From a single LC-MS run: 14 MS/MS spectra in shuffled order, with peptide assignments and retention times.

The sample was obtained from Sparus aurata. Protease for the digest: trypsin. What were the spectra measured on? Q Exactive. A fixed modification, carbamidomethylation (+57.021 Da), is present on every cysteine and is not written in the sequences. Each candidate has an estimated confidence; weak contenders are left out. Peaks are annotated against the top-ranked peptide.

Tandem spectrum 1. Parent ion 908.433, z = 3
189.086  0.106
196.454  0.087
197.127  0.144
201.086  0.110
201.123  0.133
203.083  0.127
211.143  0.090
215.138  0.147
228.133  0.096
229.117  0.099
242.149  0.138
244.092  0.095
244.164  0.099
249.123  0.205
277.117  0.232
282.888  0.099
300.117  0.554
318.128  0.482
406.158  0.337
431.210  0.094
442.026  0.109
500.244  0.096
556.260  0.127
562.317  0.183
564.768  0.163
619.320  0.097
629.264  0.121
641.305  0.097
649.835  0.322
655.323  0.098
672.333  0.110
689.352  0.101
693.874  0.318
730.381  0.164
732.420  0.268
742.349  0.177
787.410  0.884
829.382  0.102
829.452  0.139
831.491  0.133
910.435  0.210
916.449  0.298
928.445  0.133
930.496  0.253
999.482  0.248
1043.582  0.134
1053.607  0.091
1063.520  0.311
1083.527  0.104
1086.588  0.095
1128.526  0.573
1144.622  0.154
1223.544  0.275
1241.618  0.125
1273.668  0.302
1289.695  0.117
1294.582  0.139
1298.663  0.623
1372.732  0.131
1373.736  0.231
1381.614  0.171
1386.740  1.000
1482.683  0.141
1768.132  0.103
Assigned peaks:
* 619.32 = y5
* 787.41 = y7 +PA
* 916.45 = y8 +E
* 1063.52 = y9 +F
* 1223.54 = y10 +C
* 1294.58 = y11 +A
* 1381.61 = y12 +S
* 1482.68 = y13 +T
* 629.26 = b5
* 742.35 = b6 +L
* 829.38 = b7 +S
* 928.45 = b8 +V
* 999.48 = b9 +A
* 500.24 = b9 2+
* 1128.53 = b10 +E
* 564.77 = b10 2+
* 1241.62 = b11 +I
* 910.44 = b8-H2O
* 556.26 = b10-NH3 2+
* 641.31 = int. PANQMV
Leading candidate: AYHEQLSVAEITSACFEPANQMVK, probability 0.99
Likely co-fragmented peptide: STELPTDELVAVSSQIK, 2+, precursor 908.98. Ions: b2 189.09, b3 318.13, b4 431.21, y5 562.32, y7 732.42, y8 831.49, y12 1289.70, y13 1386.74
Recorded at 121.2 min

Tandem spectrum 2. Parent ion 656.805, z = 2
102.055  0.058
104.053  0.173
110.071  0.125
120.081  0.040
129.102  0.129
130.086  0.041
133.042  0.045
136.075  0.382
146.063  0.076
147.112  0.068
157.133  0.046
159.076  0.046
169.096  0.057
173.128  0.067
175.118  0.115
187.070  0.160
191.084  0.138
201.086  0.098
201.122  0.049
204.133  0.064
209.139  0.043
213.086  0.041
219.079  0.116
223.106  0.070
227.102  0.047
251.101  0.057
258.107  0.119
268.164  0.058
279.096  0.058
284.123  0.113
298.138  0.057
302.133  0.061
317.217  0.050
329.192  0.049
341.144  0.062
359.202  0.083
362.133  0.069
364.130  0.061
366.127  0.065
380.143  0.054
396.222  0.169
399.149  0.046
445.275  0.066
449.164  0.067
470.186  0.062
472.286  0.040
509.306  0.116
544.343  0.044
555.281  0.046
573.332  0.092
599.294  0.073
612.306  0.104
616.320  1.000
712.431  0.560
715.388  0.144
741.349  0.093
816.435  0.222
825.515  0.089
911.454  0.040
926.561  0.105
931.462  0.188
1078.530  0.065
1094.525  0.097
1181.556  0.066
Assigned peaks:
* 175.12 = y1 +R
* 616.32 = y5
* 715.39 = y6 +V
* 816.44 = y7 +T
* 931.46 = y8 +D
* 1094.53 = y9 +Y
* 1181.56 = y10 +S
* 219.08 = b2 +MS
* 599.29 = y5-NH3
* 364.13 = b3-H2O
* 191.08 = a2
* 173.13 = int. TV-CO
* 201.12 = int. TV
* 223.11 = int. SY-CO
* 251.10 = int. SY
* 279.10 = int. YD
* 362.13 = int. YDT-H2O
* 366.13 = int. SYD
* 380.14 = int. YDT
* 104.05 = Imm-M
* 136.08 = Imm-Y
Leading candidate: MSYDTVPMVNR, probability 0.99
Recorded at 71.3 min

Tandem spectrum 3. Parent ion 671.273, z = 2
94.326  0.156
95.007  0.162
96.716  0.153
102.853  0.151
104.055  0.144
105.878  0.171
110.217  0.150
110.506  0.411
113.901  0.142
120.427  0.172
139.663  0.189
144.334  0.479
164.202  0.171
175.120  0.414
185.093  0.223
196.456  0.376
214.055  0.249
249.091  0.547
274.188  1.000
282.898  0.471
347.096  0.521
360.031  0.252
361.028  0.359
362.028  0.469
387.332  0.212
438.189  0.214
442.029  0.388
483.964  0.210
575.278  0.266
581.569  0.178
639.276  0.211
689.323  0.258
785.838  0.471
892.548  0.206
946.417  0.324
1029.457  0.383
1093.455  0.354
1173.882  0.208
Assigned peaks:
* 175.12 = y1 +R
* 274.19 = y2 +V
* 575.28 = y5 +GED
* 689.32 = y6 +N
* 946.42 = y8 +EQ
* 1093.46 = y9 +M(+15.99)
* 249.09 = b2 +TM(+15.99)
* 1029.46 = y9-CH4SO
* 185.09 = b2-CH4SO
* 639.28 = prec-CH4SO 2+
* 104.06 = Imm-M
Leading candidate: TM(+15.99)M(+15.99)EQNGEDVR, probability 0.99
Recorded at 18.8 min

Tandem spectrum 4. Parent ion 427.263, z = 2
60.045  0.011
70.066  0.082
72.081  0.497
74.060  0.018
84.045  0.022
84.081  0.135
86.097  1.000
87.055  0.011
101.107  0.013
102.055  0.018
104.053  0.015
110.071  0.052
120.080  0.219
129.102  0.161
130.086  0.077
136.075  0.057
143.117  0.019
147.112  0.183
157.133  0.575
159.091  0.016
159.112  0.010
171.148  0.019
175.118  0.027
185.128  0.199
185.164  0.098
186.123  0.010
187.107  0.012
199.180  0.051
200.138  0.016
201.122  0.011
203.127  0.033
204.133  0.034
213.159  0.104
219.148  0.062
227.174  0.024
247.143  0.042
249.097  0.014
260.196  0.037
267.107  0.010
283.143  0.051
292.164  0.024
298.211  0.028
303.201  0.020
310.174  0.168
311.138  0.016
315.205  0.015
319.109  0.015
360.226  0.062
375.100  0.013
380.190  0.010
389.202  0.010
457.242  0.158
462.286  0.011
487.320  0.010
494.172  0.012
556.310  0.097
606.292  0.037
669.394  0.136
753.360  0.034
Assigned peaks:
* 147.11 = y1 +K
* 310.17 = y2 +Y
* 457.24 = y3 +F
* 556.31 = y4 +V
* 669.39 = y5 +L
* 185.13 = b2 +AL
* 298.21 = b3 +L
* 129.10 = y1-H2O
* 130.09 = y1-NH3
* 292.16 = y2-H2O
* 157.13 = a2
* 185.16 = int. LV-CO
* 199.18 = int. LL-CO
* 213.16 = int. LV
* 219.15 = int. VF-CO
* 227.17 = int. LL
* 247.14 = int. VF
* 283.14 = int. FY-CO
* 311.14 = int. FY
* 360.23 = int. LVF
* 72.08 = Imm-V
* 84.08 = Imm-K-NH3
* 86.10 = Imm-L/I
* 101.11 = Imm-K
* 120.08 = Imm-F
* 136.08 = Imm-Y
Leading candidate: ALLVFYK, probability 0.99
Recorded at 92.2 min

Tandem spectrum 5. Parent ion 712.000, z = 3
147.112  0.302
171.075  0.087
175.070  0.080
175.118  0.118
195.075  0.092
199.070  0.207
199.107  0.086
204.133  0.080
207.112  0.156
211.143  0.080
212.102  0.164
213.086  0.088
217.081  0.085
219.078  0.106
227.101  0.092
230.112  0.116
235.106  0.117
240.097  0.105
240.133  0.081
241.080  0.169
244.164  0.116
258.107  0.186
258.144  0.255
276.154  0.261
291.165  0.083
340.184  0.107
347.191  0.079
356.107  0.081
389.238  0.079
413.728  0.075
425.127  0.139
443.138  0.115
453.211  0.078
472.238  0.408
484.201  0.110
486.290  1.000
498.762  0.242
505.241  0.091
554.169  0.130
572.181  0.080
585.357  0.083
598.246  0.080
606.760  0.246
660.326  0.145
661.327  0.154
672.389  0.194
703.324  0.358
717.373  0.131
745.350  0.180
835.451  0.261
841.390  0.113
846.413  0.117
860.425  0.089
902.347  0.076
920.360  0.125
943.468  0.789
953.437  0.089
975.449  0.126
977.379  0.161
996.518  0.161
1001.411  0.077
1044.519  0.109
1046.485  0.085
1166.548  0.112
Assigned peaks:
* 147.11 = y1 +K
* 276.15 = y2 +E
* 347.19 = y3 +A
* 717.37 = y6 +EQL
* 846.41 = y7 +E
* 943.47 = y8 +P
* 472.24 = y8 2+
* 1044.52 = y9 +T
* 219.08 = b2 +AM(+15.99)
* 977.38 = b8
* 258.14 = y2-H2O
* 484.20 = int. PEEQ
Leading candidate: AM(+15.99)DEKQEELTPEEQLAEK, probability 0.99
Recorded at 54.9 min

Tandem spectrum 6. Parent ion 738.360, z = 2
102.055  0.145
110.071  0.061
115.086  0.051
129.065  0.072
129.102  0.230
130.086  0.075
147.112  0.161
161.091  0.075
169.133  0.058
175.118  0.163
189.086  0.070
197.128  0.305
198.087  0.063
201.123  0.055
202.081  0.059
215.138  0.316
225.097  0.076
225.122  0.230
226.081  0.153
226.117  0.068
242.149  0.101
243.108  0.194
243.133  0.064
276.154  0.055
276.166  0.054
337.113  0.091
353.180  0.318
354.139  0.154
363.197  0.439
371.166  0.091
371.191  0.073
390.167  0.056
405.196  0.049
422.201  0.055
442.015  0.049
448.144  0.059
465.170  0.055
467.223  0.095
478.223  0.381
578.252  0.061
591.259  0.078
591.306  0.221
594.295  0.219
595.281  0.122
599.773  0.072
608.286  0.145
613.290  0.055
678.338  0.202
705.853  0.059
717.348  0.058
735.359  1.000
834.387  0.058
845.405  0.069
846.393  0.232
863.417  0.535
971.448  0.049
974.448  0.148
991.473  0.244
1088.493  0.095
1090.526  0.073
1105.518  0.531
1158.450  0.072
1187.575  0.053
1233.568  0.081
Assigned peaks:
* 175.12 = y1 +R
* 276.17 = y2 +T
* 363.20 = y3 +S
* 478.22 = y4 +D
* 591.31 = y5 +I
* 678.34 = y6 +S
* 735.36 = y7 +G
* 863.42 = y8 +Q
* 991.47 = y9 +Q
* 1105.52 = y10 +N
* 1233.57 = y11 +Q
* 243.13 = b2 +EL
* 371.19 = b3 +Q
* 613.29 = b5 +NQ
* 717.35 = y7-H2O
* 845.41 = y8-H2O
* 846.39 = y8-NH3
* 974.45 = y9-NH3
* 1088.49 = y10-NH3
* 608.29 = y11-H2O 2+
* 225.12 = b2-H2O
* 353.18 = b3-H2O
* 467.22 = b4-H2O
* 595.28 = b5-H2O
* 102.06 = a1
* 215.14 = a2
* 161.09 = int. ST-CO
* 189.09 = int. ST
* 201.12 = int. SI
* 242.15 = int. LQ
* 243.11 = int. QN
* 371.17 = int. QNQ
Leading candidate: ELQNQQGSIDSTR, probability 0.99
Recorded at 24.0 min

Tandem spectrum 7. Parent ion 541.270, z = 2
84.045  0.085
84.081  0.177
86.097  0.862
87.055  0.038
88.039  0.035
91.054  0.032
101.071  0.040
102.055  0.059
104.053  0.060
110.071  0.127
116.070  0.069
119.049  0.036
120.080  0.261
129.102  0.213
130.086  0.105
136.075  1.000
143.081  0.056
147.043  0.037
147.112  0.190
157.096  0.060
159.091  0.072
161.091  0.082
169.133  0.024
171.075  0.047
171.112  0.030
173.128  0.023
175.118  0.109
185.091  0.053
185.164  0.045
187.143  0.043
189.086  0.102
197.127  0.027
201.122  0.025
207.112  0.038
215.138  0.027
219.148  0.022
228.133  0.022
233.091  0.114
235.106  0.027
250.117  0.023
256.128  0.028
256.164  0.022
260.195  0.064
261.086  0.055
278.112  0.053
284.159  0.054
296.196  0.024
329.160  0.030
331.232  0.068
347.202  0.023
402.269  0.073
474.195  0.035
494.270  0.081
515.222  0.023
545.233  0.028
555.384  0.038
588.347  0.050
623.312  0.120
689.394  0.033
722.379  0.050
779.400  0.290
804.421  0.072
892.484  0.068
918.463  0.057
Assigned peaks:
* 147.11 = y1 +K
* 260.20 = y2 +I
* 331.23 = y3 +A
* 402.27 = y4 +A
* 588.35 = y5 +W
* 689.39 = y6 +T
* 804.42 = y7 +D
* 918.46 = y8 +N
* 278.11 = b2 +YN
* 129.10 = y1-H2O
* 130.09 = y1-NH3
* 261.09 = b2-NH3
* 250.12 = a2
* 143.08 = int. AA
* 256.16 = int. AAI
* 329.16 = int. WAA
* 474.20 = int. DTWA
* 84.08 = Imm-K-NH3
* 86.10 = Imm-L/I
* 87.06 = Imm-N
* 88.04 = Imm-D
* 136.08 = Imm-Y
* 159.09 = Imm-W
Leading candidate: YNDTWAAIK, probability 0.99
Recorded at 63.8 min

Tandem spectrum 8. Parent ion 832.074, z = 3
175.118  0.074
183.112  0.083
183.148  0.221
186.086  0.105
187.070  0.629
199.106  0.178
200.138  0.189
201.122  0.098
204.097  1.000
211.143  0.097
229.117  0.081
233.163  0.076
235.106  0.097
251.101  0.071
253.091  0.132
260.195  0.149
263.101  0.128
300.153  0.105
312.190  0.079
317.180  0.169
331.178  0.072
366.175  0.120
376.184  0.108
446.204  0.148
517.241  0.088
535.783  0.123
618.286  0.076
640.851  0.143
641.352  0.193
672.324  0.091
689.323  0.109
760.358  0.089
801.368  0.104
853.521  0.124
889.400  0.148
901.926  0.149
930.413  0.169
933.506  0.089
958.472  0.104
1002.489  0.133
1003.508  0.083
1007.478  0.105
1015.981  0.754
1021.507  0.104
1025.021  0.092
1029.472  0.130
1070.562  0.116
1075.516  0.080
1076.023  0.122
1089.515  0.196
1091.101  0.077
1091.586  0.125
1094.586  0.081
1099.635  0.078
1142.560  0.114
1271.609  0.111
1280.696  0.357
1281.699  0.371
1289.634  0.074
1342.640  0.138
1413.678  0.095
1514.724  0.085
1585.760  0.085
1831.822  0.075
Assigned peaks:
* 204.10 = y2 +GQ
* 317.18 = y3 +L
* 200.14 = b2 +AK
* 331.18 = b3 +M
* 446.20 = b4 +D
* 517.24 = b5 +A
* 618.29 = b6 +T
* 689.32 = b7 +A
* 760.36 = b8 +A
* 889.40 = b9 +E
* 1002.49 = b10 +L
* 901.93 = b17 2+
* 958.47 = b18 2+ +L
* 1015.98 = b19 2+ +D
* 1089.52 = b20 2+ +F
* 186.09 = y2-H2O
* 187.07 = y2-NH3
* 300.15 = y3-NH3
* 183.11 = b2-NH3
* 1007.48 = b19-NH3 2+
* 201.12 = int. VE-CO
* 229.12 = int. VE
* 235.11 = int. DF-CO
* 263.10 = int. DF
* 376.18 = int. LDF
Leading candidate: AKMDATAAELVEERDTALDFLGQ, probability 0.99
Recorded at 142.3 min

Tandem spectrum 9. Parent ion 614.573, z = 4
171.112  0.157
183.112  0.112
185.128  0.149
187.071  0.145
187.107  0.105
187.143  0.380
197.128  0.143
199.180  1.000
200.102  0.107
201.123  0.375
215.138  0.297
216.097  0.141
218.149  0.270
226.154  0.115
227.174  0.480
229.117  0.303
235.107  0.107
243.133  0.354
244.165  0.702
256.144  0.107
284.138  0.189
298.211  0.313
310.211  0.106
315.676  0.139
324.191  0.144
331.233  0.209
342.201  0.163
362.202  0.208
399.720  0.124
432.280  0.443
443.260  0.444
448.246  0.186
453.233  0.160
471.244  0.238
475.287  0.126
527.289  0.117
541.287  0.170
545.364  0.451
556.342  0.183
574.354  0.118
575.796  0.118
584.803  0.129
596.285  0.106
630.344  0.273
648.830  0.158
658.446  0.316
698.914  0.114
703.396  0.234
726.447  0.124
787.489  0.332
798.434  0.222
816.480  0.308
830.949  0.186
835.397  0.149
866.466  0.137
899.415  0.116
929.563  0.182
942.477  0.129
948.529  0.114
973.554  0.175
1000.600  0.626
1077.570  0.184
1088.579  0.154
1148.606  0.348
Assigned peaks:
* 218.15 = y2 +AK
* 331.23 = y3 +L
* 432.28 = y4 +T
* 545.36 = y5 +L
* 658.45 = y6 +L
* 787.49 = y7 +E
* 973.55 = y9 +GE
* 1088.58 = y10 +D
* 630.34 = b5
* 315.68 = b5 2+
* 798.43 = b7 +PA
* 399.72 = b7 2+
* 448.25 = b8 2+ +P
* 541.29 = b9 2+ +W
* 584.80 = b10 2+ +S
* 648.83 = b11 2+ +Q
* 899.42 = b16 2+
* 201.12 = y2-NH3
* 575.80 = b10-H2O 2+
Leading candidate: KHNHLPAPWSQADGEELLTLAK, probability 0.99
Likely co-fragmented peptide: LIALLEVLSQK, 2+, precursor 613.89. Ions: b2 227.17, b3 298.21, y3 362.20, y4 475.29, y5 574.35, y6 703.40, y7 816.48, y8 929.56, y9 1000.60
Recorded at 144.2 min

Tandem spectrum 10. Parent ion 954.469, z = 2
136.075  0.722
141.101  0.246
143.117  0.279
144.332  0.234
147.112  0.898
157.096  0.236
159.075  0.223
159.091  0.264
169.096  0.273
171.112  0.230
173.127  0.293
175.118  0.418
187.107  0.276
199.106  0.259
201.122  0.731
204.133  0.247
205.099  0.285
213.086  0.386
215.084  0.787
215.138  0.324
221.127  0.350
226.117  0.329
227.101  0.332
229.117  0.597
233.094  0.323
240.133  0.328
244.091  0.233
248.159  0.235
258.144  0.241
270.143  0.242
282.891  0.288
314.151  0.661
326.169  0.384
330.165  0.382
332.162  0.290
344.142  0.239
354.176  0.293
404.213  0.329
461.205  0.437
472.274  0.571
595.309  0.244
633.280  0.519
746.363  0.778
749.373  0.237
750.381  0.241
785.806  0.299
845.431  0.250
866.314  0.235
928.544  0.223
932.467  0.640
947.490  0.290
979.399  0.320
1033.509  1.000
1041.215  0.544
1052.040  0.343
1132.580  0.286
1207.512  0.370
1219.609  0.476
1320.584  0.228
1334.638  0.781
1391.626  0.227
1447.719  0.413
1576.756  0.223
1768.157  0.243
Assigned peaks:
* 147.11 = y1 +K
* 204.13 = y2 +G
* 404.21 = y4 +AE
* 633.28 = y6 +ND
* 746.36 = y7 +L
* 845.43 = y8 +V
* 932.47 = y9 +S
* 1033.51 = y10 +T
* 1132.58 = y11 +V
* 1219.61 = y12 +S
* 1334.64 = y13 +D
* 1447.72 = y14 +L
* 1576.76 = y15 +E
* 233.09 = b2 +MT
* 332.16 = b3 +V
* 461.21 = b4 +E
* 187.11 = y2-NH3
* 215.08 = b2-H2O
* 314.15 = b3-H2O
* 205.10 = a2
* 173.13 = int. TV-CO
* 201.12 = int. TV
* 229.12 = int. VE
* 330.17 = int. TVE
Leading candidate: MTVELDSVTSVLNDAEGK, probability 0.99
Recorded at 135.3 min

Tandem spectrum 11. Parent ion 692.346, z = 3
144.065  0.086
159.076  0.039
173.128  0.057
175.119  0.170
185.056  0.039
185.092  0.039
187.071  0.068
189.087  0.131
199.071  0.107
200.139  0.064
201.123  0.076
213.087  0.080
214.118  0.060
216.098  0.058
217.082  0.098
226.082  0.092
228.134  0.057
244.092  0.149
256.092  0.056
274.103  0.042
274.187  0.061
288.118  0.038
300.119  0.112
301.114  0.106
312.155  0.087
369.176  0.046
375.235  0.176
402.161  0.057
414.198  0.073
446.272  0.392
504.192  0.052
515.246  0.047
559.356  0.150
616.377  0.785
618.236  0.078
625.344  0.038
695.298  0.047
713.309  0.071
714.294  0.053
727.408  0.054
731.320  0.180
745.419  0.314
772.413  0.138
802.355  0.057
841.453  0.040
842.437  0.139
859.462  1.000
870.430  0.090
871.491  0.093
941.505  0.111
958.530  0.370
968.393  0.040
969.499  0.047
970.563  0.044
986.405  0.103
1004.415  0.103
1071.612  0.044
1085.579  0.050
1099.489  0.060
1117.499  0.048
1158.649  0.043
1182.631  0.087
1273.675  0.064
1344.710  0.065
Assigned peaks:
* 175.12 = y1 +R
* 274.19 = y2 +V
* 375.24 = y3 +T
* 446.27 = y4 +A
* 559.36 = y5 +L
* 616.38 = y6 +G
* 745.42 = y7 +E
* 859.46 = y8 +N
* 958.53 = y9 +V
* 1071.61 = y10 +L
* 1158.65 = y11 +S
* 1273.68 = y12 +D
* 1344.71 = y13 +A
* 217.08 = b2 +DT
* 504.19 = b5 +TGE
* 618.24 = b6 +N
* 731.32 = b7 +I
* 802.36 = b8 +A
* 1004.42 = b10 +DS
* 1117.50 = b11 +L
* 727.41 = y7-H2O
* 841.45 = y8-H2O
* 842.44 = y8-NH3
* 941.51 = y9-NH3
* 199.07 = b2-H2O
* 300.12 = b3-H2O
* 713.31 = b7-H2O
* 714.29 = b7-NH3
* 986.41 = b10-H2O
* 1099.49 = b11-H2O
* 189.09 = a2
* 159.08 = int. TG
* 173.13 = int. SL-CO
* 187.07 = int. GE
* 200.14 = int. NI-CO
* 201.12 = int. SL
* 214.12 = int. VN
* 216.10 = int. EN-CO
* 226.08 = int. EN-H2O
* 228.13 = int. NI
* 244.09 = int. EN
* 256.09 = int. ADS-H2O
* 274.10 = int. ADS
* 288.12 = int. TGE
* 301.11 = int. GEN
* 402.16 = int. TGEN
* 414.20 = int. GENI
Leading candidate: DTTGENIADSLVNEGLATVR, probability 0.99
Likely co-fragmented peptide: TTPDVVFVFGFR, 2+, precursor 692.87. Ions: y5 625.34, y6 772.41, y9 1085.58, y10 1182.63
Recorded at 143.8 min

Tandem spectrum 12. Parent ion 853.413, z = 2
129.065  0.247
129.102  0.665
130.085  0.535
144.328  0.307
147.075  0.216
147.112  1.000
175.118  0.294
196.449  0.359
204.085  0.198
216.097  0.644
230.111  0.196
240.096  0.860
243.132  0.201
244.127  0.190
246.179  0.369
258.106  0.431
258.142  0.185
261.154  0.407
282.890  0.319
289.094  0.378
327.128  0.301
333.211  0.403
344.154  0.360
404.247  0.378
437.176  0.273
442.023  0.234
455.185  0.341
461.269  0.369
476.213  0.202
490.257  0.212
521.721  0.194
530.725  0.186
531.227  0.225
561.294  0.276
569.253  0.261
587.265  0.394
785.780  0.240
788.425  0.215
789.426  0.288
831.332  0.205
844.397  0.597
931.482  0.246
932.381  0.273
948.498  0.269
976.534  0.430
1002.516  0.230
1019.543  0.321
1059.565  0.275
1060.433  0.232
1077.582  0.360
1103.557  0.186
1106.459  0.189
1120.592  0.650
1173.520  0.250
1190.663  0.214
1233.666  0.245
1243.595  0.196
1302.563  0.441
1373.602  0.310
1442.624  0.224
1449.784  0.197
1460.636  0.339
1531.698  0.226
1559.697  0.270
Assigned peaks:
* 147.11 = y1 +K
* 246.18 = y2 +V
* 333.21 = y3 +S
* 404.25 = y4 +A
* 831.33 = b6
* 932.38 = b7 +T
* 1060.43 = b8 +Q
* 530.73 = b8 2+
* 1173.52 = b9 +L
* 587.27 = b9 2+
* 1302.56 = b10 +E
* 1373.60 = b11 +A
* 1460.64 = b12 +S
* 1559.70 = b13 +V
* 129.10 = y1-H2O
* 130.09 = y1-NH3
* 521.72 = b8-H2O 2+
* 1442.62 = b12-H2O
* 1531.70 = a13
* 844.40 = prec-H2O 2+
* 258.14 = int. ASV
* 531.23 = b8 2+ M+1
Leading candidate: ERQEQCTQLEASVK, probability 0.95
Recorded at 25.9 min

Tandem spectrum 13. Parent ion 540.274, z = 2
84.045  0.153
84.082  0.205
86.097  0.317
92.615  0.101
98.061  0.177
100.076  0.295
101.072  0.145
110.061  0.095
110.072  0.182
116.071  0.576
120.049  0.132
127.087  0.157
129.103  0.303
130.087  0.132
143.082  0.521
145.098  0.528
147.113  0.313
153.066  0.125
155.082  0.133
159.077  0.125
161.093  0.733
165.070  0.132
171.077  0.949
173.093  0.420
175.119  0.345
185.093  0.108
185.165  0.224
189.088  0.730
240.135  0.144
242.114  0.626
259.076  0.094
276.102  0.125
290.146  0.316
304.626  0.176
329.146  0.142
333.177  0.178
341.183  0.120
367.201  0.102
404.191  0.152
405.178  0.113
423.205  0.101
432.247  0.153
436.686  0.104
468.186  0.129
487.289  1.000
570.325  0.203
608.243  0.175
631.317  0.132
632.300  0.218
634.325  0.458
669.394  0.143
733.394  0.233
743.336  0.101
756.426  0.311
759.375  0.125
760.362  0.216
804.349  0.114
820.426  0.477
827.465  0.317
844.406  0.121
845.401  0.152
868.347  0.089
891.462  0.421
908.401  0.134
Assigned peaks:
* 147.11 = y1 +K
* 487.29 = y5
* 634.33 = y6 +M(+15.99)
* 733.39 = y7 +V
* 367.20 = y7 2+
* 820.43 = y8 +S
* 891.46 = y9 +A
* 189.09 = b2 +ST
* 129.10 = y1-H2O
* 130.09 = y1-NH3
* 570.33 = y6-CH4SO
* 669.39 = y7-CH4SO
* 756.43 = y8-CH4SO
* 827.47 = y9-CH4SO
* 171.08 = b2-H2O
* 242.11 = b3-H2O
* 329.15 = b4-H2O
* 161.09 = a2
* 341.18 = int. PSGV
* 84.08 = Imm-K-NH3
Leading candidate: STASVM(+15.99)PSGVK, probability 0.99
Recorded at 20.0 min

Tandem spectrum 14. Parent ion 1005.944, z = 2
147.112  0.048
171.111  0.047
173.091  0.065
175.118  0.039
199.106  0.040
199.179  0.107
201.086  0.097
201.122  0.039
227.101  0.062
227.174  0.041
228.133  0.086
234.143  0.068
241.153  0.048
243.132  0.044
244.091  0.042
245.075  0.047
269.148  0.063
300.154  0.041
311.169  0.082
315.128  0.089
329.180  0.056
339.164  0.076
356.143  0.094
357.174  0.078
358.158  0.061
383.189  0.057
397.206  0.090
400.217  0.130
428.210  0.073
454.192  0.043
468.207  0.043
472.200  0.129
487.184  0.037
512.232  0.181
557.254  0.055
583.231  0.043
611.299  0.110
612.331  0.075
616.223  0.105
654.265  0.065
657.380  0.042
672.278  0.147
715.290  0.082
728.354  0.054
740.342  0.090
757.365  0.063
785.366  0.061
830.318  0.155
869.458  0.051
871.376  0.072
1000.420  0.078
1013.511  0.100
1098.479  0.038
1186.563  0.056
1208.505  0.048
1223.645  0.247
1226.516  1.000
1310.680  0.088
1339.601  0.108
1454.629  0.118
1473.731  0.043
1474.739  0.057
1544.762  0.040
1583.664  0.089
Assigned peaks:
* 147.11 = y1 +K
* 234.14 = y2 +S
* 397.21 = y3 +Y
* 512.23 = y4 +D
* 611.30 = y5 +V
* 740.34 = y6 +E
* 871.38 = y7 +M
* 1000.42 = y8 +E
* 1226.52 = y10 +PE
* 1339.60 = y11 +I
* 1454.63 = y12 +D
* 1583.66 = y13 +E
* 201.09 = b2 +AE
* 315.13 = b4 +GG
* 428.21 = b5 +L
* 557.25 = b6 +E
* 672.28 = b7 +D
* 785.37 = b8 +I
* 1208.51 = y10-H2O
* 654.27 = b7-H2O
* 173.09 = a2
* 400.22 = a5
* 757.37 = a8
* 171.11 = int. GL
* 199.11 = int. PE-CO
* 227.10 = int. PE
* 228.13 = int. GGL
* 243.13 = int. LE
* 244.09 = int. EGG
* 245.08 = int. ED
* 300.15 = int. GLE
* 356.14 = int. PEE
* 357.17 = int. EGGL
* 358.16 = int. LED
* 487.18 = int. PEEM
* 616.22 = int. PEEME
* 715.29 = int. PEEMEV
Leading candidate: AEGGLEDIPEEMEVDYSK, probability 0.99
Recorded at 120.5 min